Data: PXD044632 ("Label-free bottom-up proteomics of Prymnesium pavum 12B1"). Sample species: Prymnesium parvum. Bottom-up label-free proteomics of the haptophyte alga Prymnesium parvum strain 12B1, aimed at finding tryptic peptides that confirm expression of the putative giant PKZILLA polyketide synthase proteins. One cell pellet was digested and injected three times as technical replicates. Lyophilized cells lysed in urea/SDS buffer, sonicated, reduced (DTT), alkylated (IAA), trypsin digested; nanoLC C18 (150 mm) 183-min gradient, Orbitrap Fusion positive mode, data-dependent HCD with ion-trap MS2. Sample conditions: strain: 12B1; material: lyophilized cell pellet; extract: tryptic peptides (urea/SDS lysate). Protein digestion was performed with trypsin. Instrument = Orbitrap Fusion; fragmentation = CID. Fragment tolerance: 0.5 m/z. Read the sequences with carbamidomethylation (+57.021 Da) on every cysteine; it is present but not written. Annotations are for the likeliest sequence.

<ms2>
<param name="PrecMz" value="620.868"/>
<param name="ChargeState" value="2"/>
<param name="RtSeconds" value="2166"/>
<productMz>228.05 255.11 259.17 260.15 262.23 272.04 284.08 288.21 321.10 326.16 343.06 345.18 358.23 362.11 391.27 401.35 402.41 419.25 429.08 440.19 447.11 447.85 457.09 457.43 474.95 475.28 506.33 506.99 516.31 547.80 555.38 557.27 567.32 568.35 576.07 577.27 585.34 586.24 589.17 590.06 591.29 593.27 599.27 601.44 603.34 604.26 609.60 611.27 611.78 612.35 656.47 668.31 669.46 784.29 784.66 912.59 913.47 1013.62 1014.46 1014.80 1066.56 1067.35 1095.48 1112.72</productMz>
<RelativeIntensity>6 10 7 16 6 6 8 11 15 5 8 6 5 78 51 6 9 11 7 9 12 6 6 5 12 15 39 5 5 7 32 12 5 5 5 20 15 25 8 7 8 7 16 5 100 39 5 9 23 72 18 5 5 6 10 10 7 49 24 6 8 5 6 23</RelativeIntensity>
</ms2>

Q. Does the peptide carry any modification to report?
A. No, nothing to report.

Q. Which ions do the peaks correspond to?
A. 288.21 is y2; 345.18 is y3; 555.38 is y5; 656.47 is y6; 912.59 is y8; 1013.62 is y9; 1112.72 is y10; 457.43 is b4; 585.34 is b5; 1066.56 is b10; 440.19 is b4-NH3; 567.32 is b5-H2O; 568.35 is b5-NH3; 668.31 is b6-H2O; 612.35 is p-H2O^2+; 913.47 is y8 M+1; 1014.46 is y9 M+1

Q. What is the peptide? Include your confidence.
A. KVTQQTPLGIR, 0.99